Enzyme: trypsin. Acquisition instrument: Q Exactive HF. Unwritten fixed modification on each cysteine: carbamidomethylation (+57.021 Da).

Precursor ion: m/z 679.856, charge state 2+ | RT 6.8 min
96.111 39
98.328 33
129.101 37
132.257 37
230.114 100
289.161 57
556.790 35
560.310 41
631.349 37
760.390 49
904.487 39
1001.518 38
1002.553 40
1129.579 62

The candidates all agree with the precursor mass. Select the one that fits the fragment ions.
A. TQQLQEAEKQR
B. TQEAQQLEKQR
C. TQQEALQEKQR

Result: A, TQQLQEAEKQR.

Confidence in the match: almost certain, 99%
What each peak is:
b2	230.114
y9	1129.579
y6	760.390
y4	560.310
y8	1001.518
y5	631.349
y9-NH3++	556.790